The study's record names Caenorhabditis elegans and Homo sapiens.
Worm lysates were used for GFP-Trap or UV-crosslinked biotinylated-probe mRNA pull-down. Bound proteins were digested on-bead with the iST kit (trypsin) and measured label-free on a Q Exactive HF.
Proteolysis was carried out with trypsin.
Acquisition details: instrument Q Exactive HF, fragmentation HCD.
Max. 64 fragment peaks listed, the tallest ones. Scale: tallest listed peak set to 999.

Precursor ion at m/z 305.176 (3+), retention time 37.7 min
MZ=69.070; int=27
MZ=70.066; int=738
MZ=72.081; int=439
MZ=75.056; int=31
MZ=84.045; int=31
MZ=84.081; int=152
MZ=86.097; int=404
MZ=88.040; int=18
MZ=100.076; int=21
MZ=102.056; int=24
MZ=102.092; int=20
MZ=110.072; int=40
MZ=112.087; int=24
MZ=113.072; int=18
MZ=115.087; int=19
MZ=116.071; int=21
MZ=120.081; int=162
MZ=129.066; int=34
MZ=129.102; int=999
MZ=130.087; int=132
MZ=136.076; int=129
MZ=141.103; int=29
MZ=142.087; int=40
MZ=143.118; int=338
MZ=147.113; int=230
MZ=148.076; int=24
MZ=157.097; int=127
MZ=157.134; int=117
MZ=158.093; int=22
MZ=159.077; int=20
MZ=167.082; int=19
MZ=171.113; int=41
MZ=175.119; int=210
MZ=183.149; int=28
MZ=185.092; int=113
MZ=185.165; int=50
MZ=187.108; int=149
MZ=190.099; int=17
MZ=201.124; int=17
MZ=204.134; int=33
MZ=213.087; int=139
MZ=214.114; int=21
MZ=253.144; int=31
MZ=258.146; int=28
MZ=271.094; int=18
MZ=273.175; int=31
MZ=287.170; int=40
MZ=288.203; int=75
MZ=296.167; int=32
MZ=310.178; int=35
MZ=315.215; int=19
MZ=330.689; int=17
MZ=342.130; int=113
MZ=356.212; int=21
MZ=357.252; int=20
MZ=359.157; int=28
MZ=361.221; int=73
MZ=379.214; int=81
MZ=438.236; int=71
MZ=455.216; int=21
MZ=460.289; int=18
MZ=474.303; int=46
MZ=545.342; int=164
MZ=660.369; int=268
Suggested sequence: GVPDAK(+58.01)IR (75%)
Neutral mass: 912.506 Da
Peak assignments: Imm-P (70.07) | Imm-V (72.08) | Imm-L/I (86.10) | Imm-D (88.04) | Imm-R-NH3 (112.09) | a2 (129.10) | b2 (157.10) | y1-NH3 (158.09) | y1 (175.12) | int. PD-CO (185.09) | int. PD (213.09) | y6+++ (253.14) | int. AK(+58.01) (258.15) | y4++ (273.18) | y2 (288.20) | y5++ (330.69) | y6++ (379.21) | y3 (474.30) | y4 (545.34) | y5 (660.37)